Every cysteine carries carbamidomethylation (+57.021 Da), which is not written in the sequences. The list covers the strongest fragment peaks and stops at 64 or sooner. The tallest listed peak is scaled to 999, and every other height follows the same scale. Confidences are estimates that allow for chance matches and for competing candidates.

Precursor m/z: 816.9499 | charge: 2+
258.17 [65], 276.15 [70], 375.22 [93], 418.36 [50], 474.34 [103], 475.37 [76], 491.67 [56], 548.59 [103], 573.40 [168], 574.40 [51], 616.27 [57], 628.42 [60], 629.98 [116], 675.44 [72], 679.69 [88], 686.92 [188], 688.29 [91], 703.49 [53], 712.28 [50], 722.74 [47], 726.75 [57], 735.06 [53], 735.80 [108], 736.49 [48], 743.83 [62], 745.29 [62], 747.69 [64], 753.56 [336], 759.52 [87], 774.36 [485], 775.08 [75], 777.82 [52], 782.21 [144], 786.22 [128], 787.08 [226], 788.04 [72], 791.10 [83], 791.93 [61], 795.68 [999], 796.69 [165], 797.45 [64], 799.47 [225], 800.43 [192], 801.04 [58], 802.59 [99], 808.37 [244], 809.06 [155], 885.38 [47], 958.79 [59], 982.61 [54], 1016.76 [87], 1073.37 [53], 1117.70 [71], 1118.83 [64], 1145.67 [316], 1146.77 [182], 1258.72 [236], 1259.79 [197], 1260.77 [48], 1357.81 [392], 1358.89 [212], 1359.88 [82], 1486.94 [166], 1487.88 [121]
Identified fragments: 276.15: y2, 375.22: y3, 688.29: y6, 802.59: y7, 686.92: y12^2+, 735.80: y13^2+, 675.44: b6, 1016.76: b9, 1145.67: b10, 573.40: b10^2+, 1258.72: b11, 629.98: b11^2+, 1357.81: b12, 679.69: b12^2+, 1486.94: b13, 258.17: y2-H2O, 1117.70: a10, 1146.77: b10 13C, 1259.79: b11 13C, 1358.89: b12 13C, 1487.88: b13 13C
Sequence: YPTLSLRNAEIVEK (99%)
Formula: C73H121N19O23 | Theoretical neutral mass: 1631.8883 Da | Precursor mass error: -1.9 ppm | Bonds covered: 10 of 13 | Taxon: Bacillus subtilis | Observed mass: 1631.885 Da | Order not fixed by the main ion series: T3-L6

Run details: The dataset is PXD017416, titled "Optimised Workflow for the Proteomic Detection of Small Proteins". In terms of species, the sample is from Bacillus subtilis subsp. subtilis str. 168. Recorded for this sample: strain: 168 trp+; material: cells; extract: Lys-C digest; method: LTQ Orbitrap Elite, CID. Which fragmentation method? CID. Fragment masses are of low resolution, good to about 0.5 m/z.